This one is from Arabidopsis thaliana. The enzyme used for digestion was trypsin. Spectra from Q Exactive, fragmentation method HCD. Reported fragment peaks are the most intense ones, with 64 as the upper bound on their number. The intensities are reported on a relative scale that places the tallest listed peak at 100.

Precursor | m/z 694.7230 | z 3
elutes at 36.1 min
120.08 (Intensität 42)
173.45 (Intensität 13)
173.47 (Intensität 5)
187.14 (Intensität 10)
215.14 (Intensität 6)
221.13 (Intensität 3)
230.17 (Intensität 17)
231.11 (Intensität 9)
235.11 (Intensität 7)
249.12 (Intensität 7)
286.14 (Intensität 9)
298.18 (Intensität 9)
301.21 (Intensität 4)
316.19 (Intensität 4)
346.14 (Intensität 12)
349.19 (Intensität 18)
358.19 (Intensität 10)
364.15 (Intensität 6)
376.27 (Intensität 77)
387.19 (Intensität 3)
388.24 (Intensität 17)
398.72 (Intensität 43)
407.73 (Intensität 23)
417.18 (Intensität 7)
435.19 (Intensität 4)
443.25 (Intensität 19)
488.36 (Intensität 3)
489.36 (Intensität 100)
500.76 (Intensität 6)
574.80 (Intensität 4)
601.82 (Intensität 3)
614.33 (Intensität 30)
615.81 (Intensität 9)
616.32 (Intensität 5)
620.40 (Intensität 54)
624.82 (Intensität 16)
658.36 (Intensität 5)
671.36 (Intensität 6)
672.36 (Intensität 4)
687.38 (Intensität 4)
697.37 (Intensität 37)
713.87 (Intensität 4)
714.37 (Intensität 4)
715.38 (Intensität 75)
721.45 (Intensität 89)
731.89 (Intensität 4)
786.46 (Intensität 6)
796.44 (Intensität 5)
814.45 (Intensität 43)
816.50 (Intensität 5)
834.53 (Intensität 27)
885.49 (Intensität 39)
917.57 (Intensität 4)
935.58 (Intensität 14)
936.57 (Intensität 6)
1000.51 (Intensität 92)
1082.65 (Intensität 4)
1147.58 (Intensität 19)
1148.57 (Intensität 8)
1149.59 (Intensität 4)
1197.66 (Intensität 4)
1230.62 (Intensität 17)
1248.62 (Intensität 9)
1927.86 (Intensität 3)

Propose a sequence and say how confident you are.
[+229.1629]-ASPETVADFTLTMLK[+229.1629] (very strong, 99%)

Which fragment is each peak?
y1+ (376.27), y2+ (489.36), y3+ (620.40), y4+ (721.45), y5+ (834.53), y6+ (935.58), y7+ (1082.65), y8+ (1197.66), b1+ (301.21), b2+ (388.24), b4+ (614.33), b5+ (715.38), b6+ (814.45), b7+ (885.49), b8+ (1000.51), b9+ (1147.58), b10+ (1248.62), y6-H2O+ (917.57), b5-H2O+ (697.37), b6-H2O+ (796.44), b10-H2O+ (1230.62), a5+ (687.38), a6+ (786.46), int(TL-CO) (187.14), int(TL) (215.14), int(FT-CO) (221.13), int(FT-H2O) (231.11), int(FT) (249.12), int(VAD) (286.14), int(TLT-H2O) (298.18), int(TLT) (316.19), int(DFT-H2O) (346.14), int(DFT) (364.15), int(TVAD) (387.19), int(ADFT) (435.19), immonium F (120.08), tag ion (230.17)

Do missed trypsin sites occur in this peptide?
None were missed.

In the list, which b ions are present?
b1, b2, b4, b5, b6, b7, b8, b9 and b10.

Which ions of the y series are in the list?
y1, y2, y3, y4, y5, y6, y7 and y8.

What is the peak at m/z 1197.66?
The ion at m/z 1197.66 is y8+, corresponding to the last 8 residues (DFTLTMLK), charge 1+.